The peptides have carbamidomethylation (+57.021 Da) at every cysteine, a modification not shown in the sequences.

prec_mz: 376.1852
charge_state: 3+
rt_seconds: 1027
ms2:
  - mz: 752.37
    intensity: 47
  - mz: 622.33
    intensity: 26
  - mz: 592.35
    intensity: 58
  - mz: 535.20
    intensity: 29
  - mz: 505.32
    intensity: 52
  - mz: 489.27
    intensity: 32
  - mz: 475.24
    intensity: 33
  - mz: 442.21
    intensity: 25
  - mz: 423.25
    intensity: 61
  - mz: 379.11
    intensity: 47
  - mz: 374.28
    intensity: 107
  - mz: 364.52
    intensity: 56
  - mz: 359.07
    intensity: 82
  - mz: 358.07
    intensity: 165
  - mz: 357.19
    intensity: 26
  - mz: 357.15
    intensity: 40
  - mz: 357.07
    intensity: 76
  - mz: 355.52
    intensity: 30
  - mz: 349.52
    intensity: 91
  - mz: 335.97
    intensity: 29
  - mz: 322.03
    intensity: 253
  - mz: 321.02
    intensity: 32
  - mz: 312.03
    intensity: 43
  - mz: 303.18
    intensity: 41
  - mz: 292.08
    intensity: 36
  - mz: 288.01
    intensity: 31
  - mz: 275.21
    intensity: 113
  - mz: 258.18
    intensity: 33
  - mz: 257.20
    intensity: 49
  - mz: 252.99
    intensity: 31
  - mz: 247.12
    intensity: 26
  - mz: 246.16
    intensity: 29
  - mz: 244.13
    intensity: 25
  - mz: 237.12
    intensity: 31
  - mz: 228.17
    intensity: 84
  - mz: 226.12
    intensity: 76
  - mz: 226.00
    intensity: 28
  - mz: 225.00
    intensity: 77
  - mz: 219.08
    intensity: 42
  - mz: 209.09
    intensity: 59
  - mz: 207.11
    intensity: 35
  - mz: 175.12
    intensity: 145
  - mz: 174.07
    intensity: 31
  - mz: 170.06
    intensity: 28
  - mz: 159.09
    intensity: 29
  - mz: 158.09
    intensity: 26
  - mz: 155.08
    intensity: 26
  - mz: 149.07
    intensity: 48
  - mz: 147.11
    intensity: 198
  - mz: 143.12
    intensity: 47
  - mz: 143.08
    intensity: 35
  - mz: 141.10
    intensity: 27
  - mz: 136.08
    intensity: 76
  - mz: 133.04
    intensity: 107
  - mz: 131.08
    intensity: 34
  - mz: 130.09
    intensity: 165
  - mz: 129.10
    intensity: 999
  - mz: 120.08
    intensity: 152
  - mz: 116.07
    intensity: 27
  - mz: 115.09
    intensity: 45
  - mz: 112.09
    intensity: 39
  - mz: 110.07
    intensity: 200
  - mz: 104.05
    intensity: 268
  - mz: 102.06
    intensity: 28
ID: DKMCSMVKK
Certainty: 99%
Calculated monoisotopic mass: 1125.5345 Da; Mass error: -0.6 ppm; Matched intensity: 47%; Bonds covered: 7 of 8; Source protein: Small ribosomal subunit protein eS1 (RPS3A, P61247); Organism: Homo sapiens; Order taken from the database: D1-K2
Identified fragments: y1-H2O = 129.10, imm M = 104.05, y1 = 147.11, y1-NH3 = 130.09, y2 = 275.21, y3 = 374.28, imm C(cam) = 133.04, b2-H2O = 226.12, y5 = 592.35, y4 = 505.32, y2-H2O = 257.20, y6 = 752.37, internal-MCS = 379.11, y2-NH3 = 258.18, b4 = 535.20, b2 = 244.13, y7²⁺ = 442.21

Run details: The specimen is from Homo sapiens. Enzyme used for proteolysis: trypsin. For these measurements the instrument was Orbitrap Exploris 240 and fragmentation was done by HCD.